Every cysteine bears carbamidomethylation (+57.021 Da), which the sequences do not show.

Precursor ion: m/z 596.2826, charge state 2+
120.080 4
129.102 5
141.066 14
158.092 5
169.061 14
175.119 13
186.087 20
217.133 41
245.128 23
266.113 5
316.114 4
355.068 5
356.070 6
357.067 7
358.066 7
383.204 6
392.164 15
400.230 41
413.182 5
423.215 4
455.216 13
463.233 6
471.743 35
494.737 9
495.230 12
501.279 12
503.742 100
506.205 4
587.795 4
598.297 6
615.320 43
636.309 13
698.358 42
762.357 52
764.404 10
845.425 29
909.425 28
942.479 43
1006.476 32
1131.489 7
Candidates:
1. ANPFM(ox)NTPQR - 0.99
PTMs: oxidation on M5; Theoretical neutral mass: 1190.5502 Da; Share of listed intensity explained: 88%; Order not shown by the fragments: A1-N2, P8-Q9
Peak assignments: 175.119: y1 +R; 400.230: y3 +PQ; 501.279: y4 +T; 615.320: y5 +N; 762.357: y6 +M(ox); 909.425: y7 +F; 455.216: y7²⁺; 1006.476: y8 +P; 503.742: y8²⁺; 186.087: b2 +AN; 383.204: y3-NH3; 598.297: y5-NH3; 698.358: y6-CH4SO; 845.425: y7-CH4SO; 423.215: y7-CH4SO²⁺; 942.479: y8-CH4SO; 471.743: y8-CH4SO²⁺; 494.737: y8-H2O²⁺; 495.230: y8-NH3²⁺; 169.061: b2-NH3; 266.113: b3-NH3; 413.182: b4-NH3; 158.092: a2; 217.133: internal PF-CO; 245.128: internal PF; 392.164: internal PFM(ox); 506.205: internal NPFM(ox); 120.080: immonium F

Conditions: Proteolysis: trypsin. Instrument used: Orbitrap Fusion.